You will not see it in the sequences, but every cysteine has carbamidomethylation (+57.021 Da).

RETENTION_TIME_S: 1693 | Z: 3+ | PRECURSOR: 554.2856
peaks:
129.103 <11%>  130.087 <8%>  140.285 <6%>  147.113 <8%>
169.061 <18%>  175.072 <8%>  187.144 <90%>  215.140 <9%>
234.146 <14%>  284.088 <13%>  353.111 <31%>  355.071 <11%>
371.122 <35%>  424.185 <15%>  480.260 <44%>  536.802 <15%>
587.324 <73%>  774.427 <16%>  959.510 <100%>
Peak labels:
| m/z | ion |
|---|---|
| 147.113 | y1+ +K |
| 234.146 | y2+ +S |
| 774.427 | y6+ |
| 959.510 | y8+ +GQ |
| 480.260 | y8++ |
| 536.802 | y9++ +I |
| 587.324 | y10++ +T |
| 129.103 | y1-H2O+ |
| 130.087 | y1-NH3+ |
| 169.061 | b2-H2O+ |
| 284.088 | b3-H2O+ |
| 371.122 | b4-H2O+ |
| 187.144 | internal-TI-CO |
| 215.140 | internal-TI |
Call: EGDSVTIGQCR[Methyl]PLSK 40%

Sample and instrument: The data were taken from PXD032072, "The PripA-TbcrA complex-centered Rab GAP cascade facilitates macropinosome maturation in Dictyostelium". The sample material stems from Dictyostelium discoideum. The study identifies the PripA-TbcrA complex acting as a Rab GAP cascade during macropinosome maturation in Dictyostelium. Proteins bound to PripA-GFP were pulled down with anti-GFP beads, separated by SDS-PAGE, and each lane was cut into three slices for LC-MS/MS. The proteins were cleaved with trypsin. The peptide ions were fragmented by HCD; the mass spectrometer was Q Exactive.